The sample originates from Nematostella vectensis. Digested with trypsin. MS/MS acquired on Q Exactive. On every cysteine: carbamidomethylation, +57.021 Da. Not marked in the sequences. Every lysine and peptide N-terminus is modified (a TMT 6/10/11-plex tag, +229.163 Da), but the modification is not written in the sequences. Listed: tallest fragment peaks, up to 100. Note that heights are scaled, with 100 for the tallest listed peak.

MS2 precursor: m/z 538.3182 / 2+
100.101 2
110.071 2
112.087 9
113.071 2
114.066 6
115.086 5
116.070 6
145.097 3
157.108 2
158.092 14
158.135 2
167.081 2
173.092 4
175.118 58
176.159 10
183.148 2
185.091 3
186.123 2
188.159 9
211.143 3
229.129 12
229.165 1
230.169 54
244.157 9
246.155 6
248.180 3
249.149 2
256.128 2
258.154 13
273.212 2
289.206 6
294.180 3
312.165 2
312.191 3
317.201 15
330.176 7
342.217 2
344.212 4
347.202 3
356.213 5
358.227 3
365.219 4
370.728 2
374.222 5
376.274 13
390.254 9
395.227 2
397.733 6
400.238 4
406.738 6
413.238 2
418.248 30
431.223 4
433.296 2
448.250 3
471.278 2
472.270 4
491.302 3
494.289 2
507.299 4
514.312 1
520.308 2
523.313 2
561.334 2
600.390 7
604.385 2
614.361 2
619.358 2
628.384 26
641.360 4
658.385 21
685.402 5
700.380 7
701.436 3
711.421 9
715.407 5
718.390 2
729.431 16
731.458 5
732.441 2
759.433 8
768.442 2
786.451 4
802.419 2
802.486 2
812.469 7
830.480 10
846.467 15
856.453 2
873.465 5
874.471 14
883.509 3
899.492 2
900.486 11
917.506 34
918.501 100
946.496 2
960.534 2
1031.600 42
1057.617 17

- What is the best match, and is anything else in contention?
  STPLTTAR
Posterior probability: 0.99

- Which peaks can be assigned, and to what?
  112.087 [immonium R-NH3]; 157.108 [y1-H2O]; 158.092 [y1-NH3]; 175.118 [y1]; 229.129 [y2-NH3]; 230.169 [tag ion]; 246.155 [y2]; 289.206 [a1]; 294.180 [int. TPL-H2O]; 312.191 [int. TPL]; 317.201 [b1]; 330.176 [y3-NH3]; 347.202 [y3]; 390.254 [a2]; 400.238 [b2-H2O]; 413.238 [int. TPLT]; 418.248 [b2]; 431.223 [y4-NH3]; 448.250 [y4]; 561.334 [y5]; 600.390 [a4]; 628.384 [b4]; 641.360 [y6-NH3]; 658.385 [y6]; 701.436 [a5]; 711.421 [b5-H2O]; 729.431 [b5]; 759.433 [y7]; 802.486 [a6]; 812.469 [b6-H2O]; 830.480 [b6]; 883.509 [b7-H2O]